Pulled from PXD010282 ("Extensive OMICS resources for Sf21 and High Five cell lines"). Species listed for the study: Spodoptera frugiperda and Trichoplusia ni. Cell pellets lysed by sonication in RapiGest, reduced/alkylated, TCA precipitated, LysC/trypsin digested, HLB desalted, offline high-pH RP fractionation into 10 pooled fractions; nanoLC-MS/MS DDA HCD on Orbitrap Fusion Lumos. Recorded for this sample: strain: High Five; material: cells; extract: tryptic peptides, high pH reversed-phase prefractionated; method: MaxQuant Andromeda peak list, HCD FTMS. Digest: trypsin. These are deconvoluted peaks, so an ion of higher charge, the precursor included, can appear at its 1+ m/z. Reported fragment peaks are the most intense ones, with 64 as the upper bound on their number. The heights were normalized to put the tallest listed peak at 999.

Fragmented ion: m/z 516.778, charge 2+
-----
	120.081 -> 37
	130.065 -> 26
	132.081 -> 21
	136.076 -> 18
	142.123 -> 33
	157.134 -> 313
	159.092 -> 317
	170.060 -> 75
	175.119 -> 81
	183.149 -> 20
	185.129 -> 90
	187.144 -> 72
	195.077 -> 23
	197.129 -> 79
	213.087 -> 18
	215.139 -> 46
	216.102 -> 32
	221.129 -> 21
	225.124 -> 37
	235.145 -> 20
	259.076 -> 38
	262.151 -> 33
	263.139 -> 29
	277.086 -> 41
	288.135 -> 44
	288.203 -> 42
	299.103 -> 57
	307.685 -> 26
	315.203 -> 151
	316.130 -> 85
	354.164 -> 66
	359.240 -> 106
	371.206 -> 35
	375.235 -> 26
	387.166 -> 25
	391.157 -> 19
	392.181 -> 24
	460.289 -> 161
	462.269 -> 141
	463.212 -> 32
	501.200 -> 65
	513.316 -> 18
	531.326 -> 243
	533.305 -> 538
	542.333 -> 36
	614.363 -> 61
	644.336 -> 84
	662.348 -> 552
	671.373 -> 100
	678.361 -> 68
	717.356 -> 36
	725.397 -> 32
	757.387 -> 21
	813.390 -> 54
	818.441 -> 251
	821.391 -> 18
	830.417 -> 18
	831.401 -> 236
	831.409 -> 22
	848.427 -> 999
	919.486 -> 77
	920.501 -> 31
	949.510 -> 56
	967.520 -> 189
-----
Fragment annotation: 175.12: y1 +R; 262.15: y2 +S; 375.24: y3 +I; 462.27: y4 +S; 533.31: y5 +A; 662.35: y6 +E; 848.43: y7 +W; 185.13: b2 +AI; 371.21: b3 +W; 644.34: y6-18; 830.42: y7-18; 831.40: y7-17; 157.13: a2; 288.14: internal WE-28; 316.13: internal WE; 387.17: internal WEA; 159.09: immonium W
Proposed sequence: AIWEASISR (almost certain)
Mods: none
Molecular formula: C46H73N13O14
Theoretical neutral mass: 1031.5400 Da
Intensity explained: 57%
Measured neutral mass: 1031.541 Da
Order taken from the database: A1-I2